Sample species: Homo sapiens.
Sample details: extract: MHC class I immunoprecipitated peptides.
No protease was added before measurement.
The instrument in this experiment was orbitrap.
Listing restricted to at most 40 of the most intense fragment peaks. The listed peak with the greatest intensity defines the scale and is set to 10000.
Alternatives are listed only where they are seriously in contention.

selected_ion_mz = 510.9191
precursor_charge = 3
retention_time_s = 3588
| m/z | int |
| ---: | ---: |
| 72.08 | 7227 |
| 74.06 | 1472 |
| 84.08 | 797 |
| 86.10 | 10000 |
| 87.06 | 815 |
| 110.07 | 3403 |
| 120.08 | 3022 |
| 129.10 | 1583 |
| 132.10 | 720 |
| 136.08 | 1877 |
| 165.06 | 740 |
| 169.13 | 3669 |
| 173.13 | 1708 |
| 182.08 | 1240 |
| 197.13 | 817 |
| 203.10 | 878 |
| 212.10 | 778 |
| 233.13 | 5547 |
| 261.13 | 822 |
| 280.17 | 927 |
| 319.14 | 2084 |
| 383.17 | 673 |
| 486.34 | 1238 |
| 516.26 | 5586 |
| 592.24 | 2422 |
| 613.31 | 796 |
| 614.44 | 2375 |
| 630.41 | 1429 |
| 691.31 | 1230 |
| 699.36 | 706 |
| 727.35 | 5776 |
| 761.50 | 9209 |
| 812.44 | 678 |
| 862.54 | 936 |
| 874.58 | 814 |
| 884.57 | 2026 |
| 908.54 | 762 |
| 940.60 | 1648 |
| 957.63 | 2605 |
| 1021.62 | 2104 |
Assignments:
- 72.08: Imm-V
- 86.10: Imm-L/I
- 87.06: Imm-N
- 110.07: Imm-H
- 136.08: Imm-Y
- 182.08: y1
- 212.10: PN internal
- 319.14: y2
- 516.26: b4
- 592.24: y5
- 613.31: b5
- 691.31: y6
- 699.36: a6
- 727.35: b6
Candidate sequences:
1) RIMDPNIVGSEHY, probability 99%
Mods: none
Molecular formula: C66H103N19O21S
Calculated mass: 1529.7297 Da
Error: +3.8 ppm
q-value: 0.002
Organism: Homo sapiens
Neutral mass: 1529.735 Da
Order not fixed by the main ion series: R1-D4, G9-E11